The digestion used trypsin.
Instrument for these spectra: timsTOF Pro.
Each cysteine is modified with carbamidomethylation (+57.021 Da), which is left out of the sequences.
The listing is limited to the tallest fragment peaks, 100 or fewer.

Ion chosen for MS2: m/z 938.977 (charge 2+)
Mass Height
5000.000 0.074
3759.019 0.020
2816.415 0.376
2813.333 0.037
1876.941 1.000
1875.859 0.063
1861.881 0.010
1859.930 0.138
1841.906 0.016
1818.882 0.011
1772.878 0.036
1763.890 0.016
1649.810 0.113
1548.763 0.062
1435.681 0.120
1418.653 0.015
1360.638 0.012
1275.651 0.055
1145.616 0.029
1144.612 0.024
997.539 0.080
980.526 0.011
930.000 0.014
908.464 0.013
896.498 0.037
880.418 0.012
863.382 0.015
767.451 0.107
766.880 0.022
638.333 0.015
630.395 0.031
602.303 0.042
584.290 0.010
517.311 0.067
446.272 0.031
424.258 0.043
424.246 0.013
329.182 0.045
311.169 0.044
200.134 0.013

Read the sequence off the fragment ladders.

Precursor m/z 938.977 at 2+ works out to 1875.939 Da neutral mass.

y series from the C-terminal end, starting value H2O + H+ (19.018):
y? 446.272: +427.254 = a gap that this step does not resolve
y? 517.311: +71.039 = A
y? 630.395: +113.084 = L/I
y? 767.451: +137.056 = H
y? 896.498: +129.047 = E
y? 997.539: +101.041 = T
y? 1144.612: +147.073 = F
y? 1275.651: +131.039 = M
y? 1435.681: +160.030 = C(+57.02)
y? 1548.763: +113.082 = L/I
y? 1649.810: +101.047 = T
The gap from the last y ion to the whole peptide (MH+) is 227.14, which corresponds to possibly A + R, or L/I + N, or Q + V

b ions, from the N-terminus, starting at a proton (1.007):
b? 329.182: +328.175 = a gap that this step does not resolve
b? 602.303: +273.121 = possibly C(+57.02) + L/I, or S + W
b? 880.418: +278.115 = possibly F + M
b? 1360.638: +480.220 = a gap that this step does not resolve

These singly charged ions give only part of the sequence: [gap 227.14]TLCMFTEHLA[gap 427.254]. Any L could be I.

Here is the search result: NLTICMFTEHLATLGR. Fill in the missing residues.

- NL: calculated 227.127, observed 227.14
- TLGR: calculated 427.254, observed 427.254
Its calculated mass is 1875.934 Da, and the precursor gives 1875.939.

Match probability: 99%
Fragment assignments:
mz,ion
446.272,y(4)
517.311,y(5)
630.395,y(6)
767.451,y(7)
896.498,y(8)
997.539,y(9)
1144.612,y(10)
1275.651,y(11)
638.333,y(11)++
1435.681,y(12)
1548.763,y(13)
1649.810,y(14)
329.182,b(3)
602.303,b(5)
880.418,b(7)
1360.638,b(11)
980.526,y(9)-NH3
1418.653,y(12)-NH3
311.169,b(3)-H2O
424.258,b(4)-H2O
584.290,b(5)-H2O
863.382,b(7)-NH3
1876.941,parent
1145.616,y(10) isotope